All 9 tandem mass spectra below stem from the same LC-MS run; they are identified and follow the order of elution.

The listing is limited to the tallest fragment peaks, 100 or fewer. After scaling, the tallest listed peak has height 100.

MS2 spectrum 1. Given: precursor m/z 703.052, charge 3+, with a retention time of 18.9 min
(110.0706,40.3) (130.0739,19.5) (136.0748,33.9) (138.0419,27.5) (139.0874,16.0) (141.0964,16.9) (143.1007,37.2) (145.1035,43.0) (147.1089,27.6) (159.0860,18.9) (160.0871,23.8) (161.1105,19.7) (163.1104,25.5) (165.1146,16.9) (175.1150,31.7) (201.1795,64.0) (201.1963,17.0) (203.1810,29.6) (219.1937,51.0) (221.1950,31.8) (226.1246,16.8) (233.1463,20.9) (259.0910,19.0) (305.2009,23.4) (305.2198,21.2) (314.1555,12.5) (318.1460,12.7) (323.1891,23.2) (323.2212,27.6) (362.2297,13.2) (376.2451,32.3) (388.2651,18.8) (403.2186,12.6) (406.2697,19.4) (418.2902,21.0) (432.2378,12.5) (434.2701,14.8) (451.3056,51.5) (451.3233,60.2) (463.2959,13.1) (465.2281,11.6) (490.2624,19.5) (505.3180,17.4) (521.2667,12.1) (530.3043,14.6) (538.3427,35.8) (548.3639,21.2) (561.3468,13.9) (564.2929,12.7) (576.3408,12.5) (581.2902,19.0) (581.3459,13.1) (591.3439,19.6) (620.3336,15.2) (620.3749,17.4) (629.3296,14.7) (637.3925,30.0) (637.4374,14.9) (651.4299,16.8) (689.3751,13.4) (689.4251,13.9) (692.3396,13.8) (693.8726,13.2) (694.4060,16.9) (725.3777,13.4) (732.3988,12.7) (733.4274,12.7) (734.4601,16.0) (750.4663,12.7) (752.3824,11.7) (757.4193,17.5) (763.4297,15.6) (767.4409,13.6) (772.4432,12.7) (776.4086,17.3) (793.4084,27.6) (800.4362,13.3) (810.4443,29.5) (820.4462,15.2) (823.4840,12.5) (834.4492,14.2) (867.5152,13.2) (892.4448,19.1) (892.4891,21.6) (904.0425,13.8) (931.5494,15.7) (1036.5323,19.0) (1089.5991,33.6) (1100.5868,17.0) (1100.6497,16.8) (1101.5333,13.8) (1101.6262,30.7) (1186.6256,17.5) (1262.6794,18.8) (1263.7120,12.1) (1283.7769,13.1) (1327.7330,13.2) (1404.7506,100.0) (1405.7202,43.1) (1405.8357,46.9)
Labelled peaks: 451.3233 y1, 757.4193 y12-NH3++, 793.4084 b5, 1036.5323 b8
Hits:
1) [+304.2054]-SANDTVSGTFSVVSK[+304.2054] - highly likely, 90%
Modified residues: an iTRAQ 8-plex tag on the N-terminus and an iTRAQ 8-plex tag on K15; Calculated mass: 2106.1418 Da; Share of listed intensity explained: 6%; Backbone bonds with an ion: 3 of 14

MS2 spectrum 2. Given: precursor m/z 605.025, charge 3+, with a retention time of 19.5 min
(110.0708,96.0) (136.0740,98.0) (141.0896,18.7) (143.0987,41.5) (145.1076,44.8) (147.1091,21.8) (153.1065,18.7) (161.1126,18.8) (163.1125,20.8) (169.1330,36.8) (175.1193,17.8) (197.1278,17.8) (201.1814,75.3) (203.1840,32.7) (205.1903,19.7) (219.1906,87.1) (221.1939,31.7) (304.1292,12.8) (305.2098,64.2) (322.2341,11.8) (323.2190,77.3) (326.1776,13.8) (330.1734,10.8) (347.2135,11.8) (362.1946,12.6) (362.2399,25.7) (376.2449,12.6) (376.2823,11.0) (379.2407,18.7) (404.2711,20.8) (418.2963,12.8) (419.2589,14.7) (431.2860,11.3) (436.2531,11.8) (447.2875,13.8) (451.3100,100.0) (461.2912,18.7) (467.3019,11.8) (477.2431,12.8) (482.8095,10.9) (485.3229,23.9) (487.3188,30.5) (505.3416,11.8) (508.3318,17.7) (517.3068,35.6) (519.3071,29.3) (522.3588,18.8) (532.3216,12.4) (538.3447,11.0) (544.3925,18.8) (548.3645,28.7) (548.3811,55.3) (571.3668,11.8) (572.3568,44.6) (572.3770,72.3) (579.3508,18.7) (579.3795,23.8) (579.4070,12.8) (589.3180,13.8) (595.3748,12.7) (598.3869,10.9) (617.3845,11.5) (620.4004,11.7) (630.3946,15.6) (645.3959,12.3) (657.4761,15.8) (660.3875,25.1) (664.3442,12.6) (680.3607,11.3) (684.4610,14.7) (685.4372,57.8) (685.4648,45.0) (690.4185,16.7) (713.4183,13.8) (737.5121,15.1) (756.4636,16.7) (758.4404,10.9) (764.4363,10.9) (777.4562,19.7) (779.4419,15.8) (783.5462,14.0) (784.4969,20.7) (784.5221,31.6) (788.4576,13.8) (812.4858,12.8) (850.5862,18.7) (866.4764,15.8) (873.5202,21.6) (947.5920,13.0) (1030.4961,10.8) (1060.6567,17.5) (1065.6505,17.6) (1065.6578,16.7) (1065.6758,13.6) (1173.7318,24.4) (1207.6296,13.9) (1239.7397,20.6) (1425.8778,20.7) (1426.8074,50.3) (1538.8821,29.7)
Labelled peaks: 136.0740 Y immonium, 362.2399 b1, 431.2860 a2, 451.3100 y1, 505.3416 y2-NH3, 522.3588 y2, 572.3770 b3, 579.3795 y3, 685.4648 b4, 690.4185 y4-H2O, 784.5221 b5, 866.4764 y6, 947.5920 b6
Hits:
1) [+304.2054]-GPLIVYGTEGAK[+304.2054] - almost certain, 99%
Modified residues: an iTRAQ 8-plex tag on the N-terminus and an iTRAQ 8-plex tag on K12; Calculated mass: 1812.0607 Da; Share of listed intensity explained: 19%; Backbone bonds with an ion: 8 of 11

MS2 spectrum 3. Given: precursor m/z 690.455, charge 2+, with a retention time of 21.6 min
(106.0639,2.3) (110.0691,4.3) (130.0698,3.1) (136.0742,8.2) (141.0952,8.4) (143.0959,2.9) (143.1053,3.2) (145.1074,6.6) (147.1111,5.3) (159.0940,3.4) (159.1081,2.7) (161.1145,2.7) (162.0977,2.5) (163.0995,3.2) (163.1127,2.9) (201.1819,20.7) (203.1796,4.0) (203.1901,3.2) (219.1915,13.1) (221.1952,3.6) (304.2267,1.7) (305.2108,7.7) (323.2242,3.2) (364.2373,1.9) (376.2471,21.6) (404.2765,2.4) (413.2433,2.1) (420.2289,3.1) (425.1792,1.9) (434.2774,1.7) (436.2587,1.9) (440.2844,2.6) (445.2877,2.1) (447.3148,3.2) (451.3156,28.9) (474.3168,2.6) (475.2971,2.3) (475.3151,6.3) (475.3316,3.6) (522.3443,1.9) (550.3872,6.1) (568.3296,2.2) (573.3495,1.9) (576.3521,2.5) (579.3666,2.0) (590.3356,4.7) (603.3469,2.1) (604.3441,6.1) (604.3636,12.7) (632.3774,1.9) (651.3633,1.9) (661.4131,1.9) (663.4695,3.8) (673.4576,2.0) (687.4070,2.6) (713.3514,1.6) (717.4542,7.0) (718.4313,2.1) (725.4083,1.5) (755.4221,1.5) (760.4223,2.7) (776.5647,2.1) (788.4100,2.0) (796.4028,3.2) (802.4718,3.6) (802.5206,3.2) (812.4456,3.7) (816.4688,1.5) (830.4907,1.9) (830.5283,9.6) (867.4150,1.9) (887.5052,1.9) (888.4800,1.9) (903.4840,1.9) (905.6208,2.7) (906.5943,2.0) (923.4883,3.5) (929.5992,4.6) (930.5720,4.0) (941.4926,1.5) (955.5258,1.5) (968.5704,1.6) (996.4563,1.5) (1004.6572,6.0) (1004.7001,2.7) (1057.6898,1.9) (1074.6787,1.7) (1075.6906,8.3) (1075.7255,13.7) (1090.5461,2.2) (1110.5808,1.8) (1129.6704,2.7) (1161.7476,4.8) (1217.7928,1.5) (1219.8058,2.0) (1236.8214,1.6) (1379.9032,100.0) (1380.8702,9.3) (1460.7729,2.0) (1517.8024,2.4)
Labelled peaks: 305.2108 intact tag, 376.2471 b1, 447.3148 a2, 451.3156 y1, 475.3151 b2, 550.3872 y2, 604.3636 b3, 663.4695 y3, 717.4542 b4, 776.5647 y4, 830.5283 b5, 929.5992 b6, 1004.6572 y6, 1379.9032 precursor
Hits:
1) [+304.2054]-AVEILVK[+304.2054] - almost certain, 99%
Modified residues: an iTRAQ 8-plex tag on the N-terminus and an iTRAQ 8-plex tag on K7; Calculated mass: 1378.9009 Da; Share of listed intensity explained: 43%; Backbone bonds with an ion: 6 of 6

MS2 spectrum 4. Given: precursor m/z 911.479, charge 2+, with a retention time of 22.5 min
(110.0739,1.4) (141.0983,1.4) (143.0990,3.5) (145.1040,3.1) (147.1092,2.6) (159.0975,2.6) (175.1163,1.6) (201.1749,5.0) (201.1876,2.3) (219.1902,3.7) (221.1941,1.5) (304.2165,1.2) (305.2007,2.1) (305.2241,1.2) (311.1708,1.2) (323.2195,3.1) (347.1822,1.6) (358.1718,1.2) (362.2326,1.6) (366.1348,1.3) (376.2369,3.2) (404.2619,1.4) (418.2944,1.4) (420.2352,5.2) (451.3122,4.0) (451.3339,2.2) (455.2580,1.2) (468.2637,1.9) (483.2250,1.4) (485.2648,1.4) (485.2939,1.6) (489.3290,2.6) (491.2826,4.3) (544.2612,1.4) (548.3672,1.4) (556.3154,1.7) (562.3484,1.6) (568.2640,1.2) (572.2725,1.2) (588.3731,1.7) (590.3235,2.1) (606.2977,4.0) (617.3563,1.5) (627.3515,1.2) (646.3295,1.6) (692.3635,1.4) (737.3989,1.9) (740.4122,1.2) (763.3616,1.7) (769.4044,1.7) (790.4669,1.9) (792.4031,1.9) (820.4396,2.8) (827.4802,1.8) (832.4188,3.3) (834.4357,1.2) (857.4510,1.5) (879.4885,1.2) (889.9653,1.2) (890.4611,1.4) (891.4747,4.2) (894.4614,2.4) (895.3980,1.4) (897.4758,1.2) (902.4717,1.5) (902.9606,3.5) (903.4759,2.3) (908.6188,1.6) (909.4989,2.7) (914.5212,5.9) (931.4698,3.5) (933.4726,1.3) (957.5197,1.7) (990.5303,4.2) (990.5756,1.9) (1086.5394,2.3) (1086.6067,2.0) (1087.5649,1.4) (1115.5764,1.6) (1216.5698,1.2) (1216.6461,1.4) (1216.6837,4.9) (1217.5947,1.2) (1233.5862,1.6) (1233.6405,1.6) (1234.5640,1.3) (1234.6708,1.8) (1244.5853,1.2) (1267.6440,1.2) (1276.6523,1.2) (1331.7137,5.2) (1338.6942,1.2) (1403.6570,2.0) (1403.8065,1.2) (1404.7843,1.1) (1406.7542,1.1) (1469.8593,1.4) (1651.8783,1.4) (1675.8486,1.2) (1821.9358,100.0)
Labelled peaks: 175.1163 y1, 362.2326 b1, 491.2826 b2, 606.2977 b3, 646.3295 y5, 820.4396 b5, 832.4188 y6, 891.4747 b6, 902.4717 precursor-H2O++, 902.9606 precursor-NH3++, 931.4698 y7, 990.5303 b7, 1115.5764 y9, 1216.6461 y10, 1821.9358 precursor
Hits:
1) [+304.2054]-GEDTLAVWTQQNR - highly likely, 90%
Modified residues: an iTRAQ 8-plex tag on the N-terminus; Calculated mass: 1820.9324 Da; Share of listed intensity explained: 46%; Backbone bonds with an ion: 9 of 12

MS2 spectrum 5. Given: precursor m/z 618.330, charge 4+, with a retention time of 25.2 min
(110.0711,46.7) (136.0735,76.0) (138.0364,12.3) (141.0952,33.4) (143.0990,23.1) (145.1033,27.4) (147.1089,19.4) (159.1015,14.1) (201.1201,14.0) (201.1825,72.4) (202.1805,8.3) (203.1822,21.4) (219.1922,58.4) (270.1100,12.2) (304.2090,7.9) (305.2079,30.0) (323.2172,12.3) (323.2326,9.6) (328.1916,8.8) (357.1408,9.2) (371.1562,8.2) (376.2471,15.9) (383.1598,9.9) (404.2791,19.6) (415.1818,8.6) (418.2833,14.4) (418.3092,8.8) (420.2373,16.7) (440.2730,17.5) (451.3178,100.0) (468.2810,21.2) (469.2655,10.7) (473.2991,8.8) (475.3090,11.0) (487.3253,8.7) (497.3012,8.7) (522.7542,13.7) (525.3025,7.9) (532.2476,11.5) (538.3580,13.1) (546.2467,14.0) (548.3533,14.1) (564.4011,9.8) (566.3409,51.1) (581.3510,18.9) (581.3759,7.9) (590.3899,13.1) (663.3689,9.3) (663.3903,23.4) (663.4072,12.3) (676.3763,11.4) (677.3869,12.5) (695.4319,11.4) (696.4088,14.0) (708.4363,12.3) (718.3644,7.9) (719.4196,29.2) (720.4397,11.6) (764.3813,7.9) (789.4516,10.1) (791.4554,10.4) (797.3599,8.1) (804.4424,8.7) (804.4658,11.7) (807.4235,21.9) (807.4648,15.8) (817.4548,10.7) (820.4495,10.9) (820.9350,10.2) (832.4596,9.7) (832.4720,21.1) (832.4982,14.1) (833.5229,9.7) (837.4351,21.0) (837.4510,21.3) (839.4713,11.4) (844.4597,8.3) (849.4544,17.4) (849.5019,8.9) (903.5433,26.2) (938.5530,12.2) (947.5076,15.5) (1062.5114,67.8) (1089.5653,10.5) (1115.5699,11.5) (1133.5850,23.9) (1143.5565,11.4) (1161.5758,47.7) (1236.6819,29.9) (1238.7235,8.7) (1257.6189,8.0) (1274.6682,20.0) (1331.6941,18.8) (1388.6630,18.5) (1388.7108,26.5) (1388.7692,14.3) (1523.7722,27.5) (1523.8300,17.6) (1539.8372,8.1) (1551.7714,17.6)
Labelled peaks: 110.0711 H immonium, 136.0735 Y immonium, 270.1100 internal GPD, 357.1408 internal SGPD, 440.2730 a1, 451.3178 y1, 468.2810 b1, 522.7542 b7-NH3++, 566.3409 y2, 581.3510 b2, 663.3903 y3, 677.3869 b4-H2O, 696.4088 y11-H2O++, 789.4516 y5-H2O, 804.4658 a5, 807.4648 y5, 832.4596 b5, 1143.5565 b8-NH3
Hits:
1) [+304.2054]-YIGGHNDVLGGYISGPDK[+304.2054] - highly likely, 90%
Modified residues: an iTRAQ 8-plex tag on the N-terminus and an iTRAQ 8-plex tag on K18; Calculated mass: 2469.3113 Da; Share of listed intensity explained: 26%; Backbone bonds with an ion: 7 of 17

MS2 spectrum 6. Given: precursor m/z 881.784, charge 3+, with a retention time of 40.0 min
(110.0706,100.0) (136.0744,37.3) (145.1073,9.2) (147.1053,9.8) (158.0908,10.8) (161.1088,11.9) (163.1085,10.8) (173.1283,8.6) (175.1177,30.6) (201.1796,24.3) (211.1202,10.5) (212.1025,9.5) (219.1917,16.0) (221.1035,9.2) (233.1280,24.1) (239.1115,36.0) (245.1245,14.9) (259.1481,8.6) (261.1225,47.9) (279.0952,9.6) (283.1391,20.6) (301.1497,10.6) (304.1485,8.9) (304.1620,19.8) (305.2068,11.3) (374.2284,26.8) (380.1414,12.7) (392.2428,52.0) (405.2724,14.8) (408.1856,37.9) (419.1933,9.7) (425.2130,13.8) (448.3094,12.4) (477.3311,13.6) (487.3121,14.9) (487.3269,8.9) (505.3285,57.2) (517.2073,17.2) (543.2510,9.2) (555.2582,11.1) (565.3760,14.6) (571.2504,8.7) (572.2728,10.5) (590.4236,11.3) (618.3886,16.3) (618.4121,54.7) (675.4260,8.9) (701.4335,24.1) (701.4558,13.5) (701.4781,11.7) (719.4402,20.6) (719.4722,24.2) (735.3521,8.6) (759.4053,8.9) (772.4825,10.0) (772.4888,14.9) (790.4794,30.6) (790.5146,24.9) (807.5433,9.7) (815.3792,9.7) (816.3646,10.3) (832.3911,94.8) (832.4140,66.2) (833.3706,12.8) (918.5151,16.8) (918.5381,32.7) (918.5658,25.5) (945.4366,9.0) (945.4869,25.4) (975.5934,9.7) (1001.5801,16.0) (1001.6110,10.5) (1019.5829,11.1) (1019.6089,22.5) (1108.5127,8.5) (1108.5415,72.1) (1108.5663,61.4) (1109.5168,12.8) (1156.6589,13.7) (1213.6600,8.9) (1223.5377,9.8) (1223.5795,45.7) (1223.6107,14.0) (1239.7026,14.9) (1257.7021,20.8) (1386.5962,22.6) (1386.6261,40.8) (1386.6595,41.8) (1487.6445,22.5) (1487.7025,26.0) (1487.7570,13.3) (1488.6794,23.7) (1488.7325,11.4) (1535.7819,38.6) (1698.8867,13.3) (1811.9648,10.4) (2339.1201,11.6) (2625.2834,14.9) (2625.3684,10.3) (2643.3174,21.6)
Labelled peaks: 110.0706 H immonium, 136.0744 Y immonium, 158.0908 y1-NH3, 175.1177 y1, 211.1202 internal TH-CO, 221.1035 internal TH-H2O, 233.1280 internal PY-CO, 239.1115 internal TH, 245.1245 y2-NH3, 261.1225 internal PY, 279.0952 internal YD, 283.1391 internal TAQ-H2O, 301.1497 internal TAQ, 392.2428 b1, 408.1856 y3-NH3, 425.2130 y3, 477.3311 a2, 487.3121 b2-H2O, 505.3285 b2, 517.2073 internal HTYD, 555.2582 y4-NH3, 571.2504 internal PYFY, 572.2728 y4, 590.4236 a3, 618.4121 b3, 701.4558 b4-H2O, 719.4722 b4, 735.3521 y5, 759.4053 b11-H2O++, 772.4888 b5-H2O, 815.3792 y6-NH3, 832.3911 y6, 918.5658 b6, 945.4869 y7, 1001.5801 b7-H2O, 1019.6089 b7, 1108.5415 y8, 1156.6589 b8, 1223.5795 y9, 1239.7026 b9-H2O, 1257.7021 b9, 1386.6261 y10, 1487.7025 y11, 1535.7819 b11, 1698.8867 b12, 1811.9648 b13
Hits:
1) [+304.2054]-SLLTAQTHTYDYLPYFYSR - almost certain, 99%
Modified residues: an iTRAQ 8-plex tag on the N-terminus; Calculated mass: 2642.3324 Da; Share of listed intensity explained: 58%; Backbone bonds with an ion: 16 of 18

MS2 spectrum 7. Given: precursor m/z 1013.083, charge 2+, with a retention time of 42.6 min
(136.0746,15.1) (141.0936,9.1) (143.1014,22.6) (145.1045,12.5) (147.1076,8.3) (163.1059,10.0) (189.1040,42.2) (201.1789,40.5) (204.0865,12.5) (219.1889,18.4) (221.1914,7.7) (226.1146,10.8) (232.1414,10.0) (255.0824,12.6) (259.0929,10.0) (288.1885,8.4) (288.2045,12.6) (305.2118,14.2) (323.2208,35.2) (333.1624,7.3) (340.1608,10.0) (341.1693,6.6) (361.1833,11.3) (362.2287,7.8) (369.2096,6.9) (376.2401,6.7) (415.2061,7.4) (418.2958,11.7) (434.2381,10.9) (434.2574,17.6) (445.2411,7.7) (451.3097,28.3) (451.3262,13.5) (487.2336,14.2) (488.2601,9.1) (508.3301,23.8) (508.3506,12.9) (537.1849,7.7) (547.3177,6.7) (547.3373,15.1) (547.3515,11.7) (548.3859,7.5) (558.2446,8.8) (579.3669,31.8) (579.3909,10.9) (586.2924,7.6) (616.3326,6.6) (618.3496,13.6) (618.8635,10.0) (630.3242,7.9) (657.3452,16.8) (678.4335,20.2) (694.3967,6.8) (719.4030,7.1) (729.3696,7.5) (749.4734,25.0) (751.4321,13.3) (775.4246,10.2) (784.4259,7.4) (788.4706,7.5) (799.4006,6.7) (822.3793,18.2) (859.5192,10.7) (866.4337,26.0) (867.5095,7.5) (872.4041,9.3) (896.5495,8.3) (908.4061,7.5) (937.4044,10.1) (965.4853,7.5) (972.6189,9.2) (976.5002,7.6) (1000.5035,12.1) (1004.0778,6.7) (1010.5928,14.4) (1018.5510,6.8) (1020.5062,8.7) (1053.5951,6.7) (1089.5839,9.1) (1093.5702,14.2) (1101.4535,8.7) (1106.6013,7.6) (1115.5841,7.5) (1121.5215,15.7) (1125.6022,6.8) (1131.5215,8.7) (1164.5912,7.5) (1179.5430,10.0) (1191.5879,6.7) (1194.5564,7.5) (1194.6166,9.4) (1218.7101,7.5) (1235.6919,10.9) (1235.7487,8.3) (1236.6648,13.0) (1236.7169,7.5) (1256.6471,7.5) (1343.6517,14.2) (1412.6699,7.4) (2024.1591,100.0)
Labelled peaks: 305.2118 intact tag, 418.2958 b1, 451.3262 y1, 547.3373 b2, 788.4706 b4, 859.5192 b5, 867.5095 y5, 972.6189 b6, 1004.0778 precursor-H2O++, 1256.6471 b9-NH3
Hits:
1) [+304.2054]-LEIQAIADDITSK[+304.2054] - highly likely, 90%
Modified residues: an iTRAQ 8-plex tag on the N-terminus and an iTRAQ 8-plex tag on K13; Calculated mass: 2024.1615 Da; Share of listed intensity explained: 8%; Backbone bonds with an ion: 7 of 12

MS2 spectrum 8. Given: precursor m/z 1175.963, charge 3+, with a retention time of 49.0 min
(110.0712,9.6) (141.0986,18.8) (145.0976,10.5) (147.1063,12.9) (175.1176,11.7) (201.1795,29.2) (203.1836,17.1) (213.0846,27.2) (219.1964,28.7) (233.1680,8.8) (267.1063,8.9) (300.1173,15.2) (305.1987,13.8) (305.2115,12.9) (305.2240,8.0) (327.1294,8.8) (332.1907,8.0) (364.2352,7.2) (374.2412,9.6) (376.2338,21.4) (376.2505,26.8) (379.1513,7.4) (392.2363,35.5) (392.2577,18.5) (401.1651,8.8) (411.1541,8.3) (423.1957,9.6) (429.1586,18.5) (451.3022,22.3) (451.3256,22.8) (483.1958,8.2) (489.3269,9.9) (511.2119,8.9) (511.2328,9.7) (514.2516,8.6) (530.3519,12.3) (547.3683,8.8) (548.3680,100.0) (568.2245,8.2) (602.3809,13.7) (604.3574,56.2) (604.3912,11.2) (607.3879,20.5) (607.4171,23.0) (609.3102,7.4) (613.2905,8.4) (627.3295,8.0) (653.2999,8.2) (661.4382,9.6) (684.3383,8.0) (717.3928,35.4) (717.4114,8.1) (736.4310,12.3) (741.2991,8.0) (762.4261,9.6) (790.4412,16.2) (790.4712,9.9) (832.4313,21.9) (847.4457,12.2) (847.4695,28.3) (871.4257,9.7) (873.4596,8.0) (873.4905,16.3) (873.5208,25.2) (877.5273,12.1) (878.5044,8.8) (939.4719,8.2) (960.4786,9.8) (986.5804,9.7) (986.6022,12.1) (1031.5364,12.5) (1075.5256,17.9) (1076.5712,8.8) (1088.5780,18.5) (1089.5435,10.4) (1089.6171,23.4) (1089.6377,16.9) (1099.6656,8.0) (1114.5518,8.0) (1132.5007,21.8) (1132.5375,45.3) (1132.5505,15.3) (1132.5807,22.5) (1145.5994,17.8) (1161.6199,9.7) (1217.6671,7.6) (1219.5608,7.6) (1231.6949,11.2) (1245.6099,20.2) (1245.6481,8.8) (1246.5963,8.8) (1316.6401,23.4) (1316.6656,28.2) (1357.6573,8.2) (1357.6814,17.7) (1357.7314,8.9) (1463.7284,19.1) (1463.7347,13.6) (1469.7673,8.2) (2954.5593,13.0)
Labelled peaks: 110.0712 H immonium, 305.2115 intact tag, 376.2505 b1, 451.3256 y1, 489.3269 b2, 604.3574 b3, 607.4171 y3, 790.4412 b4, 847.4695 b5, 873.5208 y5, 986.6022 y6, 1031.5364 b7, 1088.5780 b8, 1099.6656 y7, 1145.5994 b9, 1357.6573 b11
Hits:
1) [+304.2054]-ALDWGPSGGPDLIVDDGGDATLLIHEGVK[+304.2054] - almost certain, 99%
Modified residues: an iTRAQ 8-plex tag on the N-terminus and an iTRAQ 8-plex tag on K29; Calculated mass: 3524.8612 Da; Share of listed intensity explained: 20%; Backbone bonds with an ion: 14 of 28

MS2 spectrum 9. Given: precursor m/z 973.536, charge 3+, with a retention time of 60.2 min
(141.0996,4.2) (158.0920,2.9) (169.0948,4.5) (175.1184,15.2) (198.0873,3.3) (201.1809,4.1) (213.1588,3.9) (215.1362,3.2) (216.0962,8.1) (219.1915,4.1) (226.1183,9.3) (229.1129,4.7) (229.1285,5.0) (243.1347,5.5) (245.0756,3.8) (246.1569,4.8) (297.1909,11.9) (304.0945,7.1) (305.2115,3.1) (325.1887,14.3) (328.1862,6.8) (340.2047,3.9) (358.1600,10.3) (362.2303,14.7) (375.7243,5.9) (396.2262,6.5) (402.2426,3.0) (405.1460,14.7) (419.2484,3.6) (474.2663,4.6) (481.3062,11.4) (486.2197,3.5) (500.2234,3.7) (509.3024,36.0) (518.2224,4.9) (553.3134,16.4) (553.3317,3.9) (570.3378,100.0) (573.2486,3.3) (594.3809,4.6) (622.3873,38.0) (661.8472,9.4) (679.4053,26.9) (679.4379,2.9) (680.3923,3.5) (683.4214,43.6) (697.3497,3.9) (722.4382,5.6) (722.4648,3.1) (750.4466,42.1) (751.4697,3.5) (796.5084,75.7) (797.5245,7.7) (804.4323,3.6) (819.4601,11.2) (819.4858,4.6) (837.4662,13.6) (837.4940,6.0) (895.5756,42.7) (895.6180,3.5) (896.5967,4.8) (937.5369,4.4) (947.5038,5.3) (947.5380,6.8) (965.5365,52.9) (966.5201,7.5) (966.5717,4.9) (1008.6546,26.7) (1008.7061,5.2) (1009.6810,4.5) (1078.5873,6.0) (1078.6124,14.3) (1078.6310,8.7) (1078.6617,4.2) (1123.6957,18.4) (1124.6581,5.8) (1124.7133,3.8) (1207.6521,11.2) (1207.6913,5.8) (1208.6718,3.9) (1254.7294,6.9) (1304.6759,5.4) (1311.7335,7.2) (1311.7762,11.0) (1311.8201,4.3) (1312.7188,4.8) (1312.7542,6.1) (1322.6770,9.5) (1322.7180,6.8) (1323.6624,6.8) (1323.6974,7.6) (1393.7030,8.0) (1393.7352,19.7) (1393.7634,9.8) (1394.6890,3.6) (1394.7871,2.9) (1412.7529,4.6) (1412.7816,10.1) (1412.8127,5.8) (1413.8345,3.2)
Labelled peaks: 158.0920 y1-NH3, 175.1184 y1, 198.0873 internal SQ-H2O, 213.1588 internal LV, 216.0962 internal SQ, 226.1183 internal PAG, 229.1285 y2-NH3, 243.1347 internal LE, 245.0756 internal ED, 246.1569 y2, 304.0945 internal GMD, 305.2115 intact tag, 325.1887 internal PAGV, 328.1862 internal DLV, 358.1600 internal LED, 362.2303 b1, 396.2262 internal PAGVA, 402.2426 y4, 405.1460 internal TGMD, 481.3062 a2, 486.2197 internal QLED, 509.3024 b2, 553.3134 y6-NH3, 553.3317 y11-H2O++, 570.3378 y6, 594.3809 a3, 622.3873 b3, 679.4053 b4, 683.4214 y7, 750.4466 b5, 796.5084 y8, 819.4601 b6-H2O, 837.4662 b6, 895.5756 y9, 937.5369 a7, 947.5380 b7-H2O, 965.5365 b7, 1008.6546 y10, 1078.6124 b8, 1123.6957 y11, 1207.6521 b9, 1254.7294 y12, 1304.6759 b10-H2O, 1311.7335 y13, 1322.6770 b10, 1393.7352 b11, 1394.7871 y14-H2O, 1412.7816 y14
Hits:
1) [+304.2054]-GFLGASQLEDALTGMDLVIIPAGVAR - almost certain, 99%
Modified residues: an iTRAQ 8-plex tag on the N-terminus; Calculated mass: 2917.5890 Da; Share of listed intensity explained: 74%; Backbone bonds with an ion: 23 of 25

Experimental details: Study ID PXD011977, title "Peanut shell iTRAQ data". Species sampled: Arachis hypogaea. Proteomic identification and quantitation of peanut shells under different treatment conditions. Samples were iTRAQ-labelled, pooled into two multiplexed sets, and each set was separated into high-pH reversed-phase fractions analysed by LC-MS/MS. Experimental condition: run type: fraction series; material: shell; extract: high-pH reversed-phase peptide fraction; itraq channels: mixed treatment conditions. The enzyme used for digestion was trypsin. The experiment used TripleTOF 5600 as its mass spectrometer.